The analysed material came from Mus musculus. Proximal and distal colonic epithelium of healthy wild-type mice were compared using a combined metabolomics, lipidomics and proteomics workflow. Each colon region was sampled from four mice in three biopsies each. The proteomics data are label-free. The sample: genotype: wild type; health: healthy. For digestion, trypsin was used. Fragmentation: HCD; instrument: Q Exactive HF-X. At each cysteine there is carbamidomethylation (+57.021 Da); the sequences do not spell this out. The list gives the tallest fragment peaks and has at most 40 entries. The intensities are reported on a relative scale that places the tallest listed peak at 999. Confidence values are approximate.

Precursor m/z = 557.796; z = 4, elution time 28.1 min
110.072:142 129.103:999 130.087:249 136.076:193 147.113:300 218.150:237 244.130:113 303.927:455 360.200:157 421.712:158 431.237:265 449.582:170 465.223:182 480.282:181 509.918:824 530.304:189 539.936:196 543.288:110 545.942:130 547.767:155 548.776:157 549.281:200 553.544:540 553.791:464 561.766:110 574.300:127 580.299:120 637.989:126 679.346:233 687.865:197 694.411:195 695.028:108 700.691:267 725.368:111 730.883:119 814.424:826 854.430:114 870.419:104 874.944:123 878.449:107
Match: KTDKQPAQRPSHCTIYVAK, probability 99%
Modifications: only the fixed ones
Chemical formula: C96H158N30O29S
Calculated monoisotopic mass: 2227.1532 Da
Intensity explained: 59%
Backbone bonds with an ion: 10 of 18
From protein: Leucine--tRNA ligase, cytoplasmic (Lars1, Q8BMJ2)
Position in protein: 926-944
Protein's organism: Mus musculus
Residues whose order the peaks leave open: T2-K4, P6-H12
Peaks accounted for: 147.113 y1 +K; 218.150 y2 +A; 480.282 y4 +YV; 694.411 y6 +TI; 814.424 y14^2; 543.288 y14^3; 878.449 y15^2 +Q; 700.691 y18^3 +TDK; 687.865 b12^2; 545.942 b14^3 +CT; 874.944 b15^2 +I; 637.989 b16^3 +Y; 129.103 y1-H2O; 130.087 y1-NH3; 679.346 b12-NH3^2; 553.544 precursor-NH3^4; 244.130 int. DK; 110.072 H immonium; 136.076 Y immonium; 553.791 precursor-NH3^4 isotope